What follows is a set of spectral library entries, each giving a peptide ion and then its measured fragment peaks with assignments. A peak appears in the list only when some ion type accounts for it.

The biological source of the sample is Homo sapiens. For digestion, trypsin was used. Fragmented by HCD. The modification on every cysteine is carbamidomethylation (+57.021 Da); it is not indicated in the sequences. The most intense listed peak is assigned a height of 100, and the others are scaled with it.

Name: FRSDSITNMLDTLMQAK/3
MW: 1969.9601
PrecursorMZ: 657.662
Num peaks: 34
120.081 27 F immonium
129.102 13 y1-H2O
147.113 10 y1
201.124 6 y2-NH3
216.098 12 TN internal
218.150 9 y2
229.118 5 LD internal
312.156 6 LDT-H2O internal
328.199 4 y3-H2O
329.182 6 y3-NH3
330.166 6 LDT internal
346.209 14 y3
395.199 5 b7-H2O++
404.204 6 b7++
452.219 14 b8-H2O++
461.226 14 b8++
477.250 26 y4
506.236 5 b4
526.746 12 b9++
590.334 16 y5
593.268 15 b5
678.359 7 a6
691.382 28 y6
706.353 29 b6
788.399 11 y7-H2O
789.393 17 b7-H2O
806.410 100 y7
901.482 6 y8-H2O
919.495 48 y8
921.445 71 b8
1024.492 11 a9
1050.534 11 y9
1052.484 34 b9
1164.577 8 y10
Certainty: 99%

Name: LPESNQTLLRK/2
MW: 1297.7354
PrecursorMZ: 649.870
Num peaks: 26
129.102 11 y1-H2O
130.085 5 y1-NH3
147.112 11 y1
183.148 14 a2
199.107 16 PE-CO internal
211.143 15 b2
227.101 23 PE internal
303.213 8 y2
314.133 5 PES internal
340.184 4 b3
416.296 6 y3
480.283 11 y8++
529.379 6 y4
544.804 7 y9++
584.325 12 y10-H2O++
584.818 17 y10-NH3++
593.330 100 y10++
630.427 17 y5
758.487 10 y6
872.527 15 y7
942.534 7 y8-NH3
959.558 49 y8
1070.584 5 y9-H2O
1071.580 6 y9-NH3
1088.601 48 y9
1185.652 16 y10
Certainty: 99%

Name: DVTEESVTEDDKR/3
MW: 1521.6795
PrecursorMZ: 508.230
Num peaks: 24
102.055 9 E immonium
175.119 18 y1
187.108 100 a2
203.102 19 TE-CO internal
213.088 4 TE-H2O internal
215.103 17 b2
217.082 3 ES internal
231.098 26 TE internal
298.139 4 b3-H2O
303.214 26 y2
342.129 2 TEE-H2O internal
360.140 3 TEE internal
475.233 4 y8++
502.231 2 precursor-H2O+++
530.749 10 y9-H2O++
533.267 9 y4
539.754 5 y9++
595.271 3 y10-H2O++
654.799 17 y11++
662.309 8 y5
763.362 27 y6
932.431 3 y8-NH3
949.454 11 y8
1078.490 9 y9
Certainty: 90%

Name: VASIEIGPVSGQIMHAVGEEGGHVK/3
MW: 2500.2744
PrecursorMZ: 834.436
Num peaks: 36
129.102 4 y1-H2O
143.118 6 a2
155.082 2 GP internal
171.113 10 b2
173.128 8 SI-CO internal
201.124 8 SI internal
240.135 13 b3-H2O
243.133 7 IE internal
254.150 4 GPV internal
258.145 12 b3
330.166 9 SIE internal
343.234 6 a4
353.218 8 b4-H2O
371.230 3 b4
401.204 10 ASIE internal
482.261 9 b5-H2O
497.285 3 y5
500.273 11 b5
595.346 2 b6-H2O
613.351 3 b6
774.877 6 y15++
812.391 10 y8
818.396 10 y16++
828.761 4 precursor-NH3+++
907.951 2 y18-NH3++
911.460 5 y9
916.460 39 y18++
944.970 100 y19++
982.488 7 y10
1001.513 40 y20++
1057.030 7 y21-H2O++
1057.531 12 y21-NH3++
1066.036 24 y21++
1119.554 5 y11
1166.088 4 y23++
1250.594 6 y12
Certainty: 99%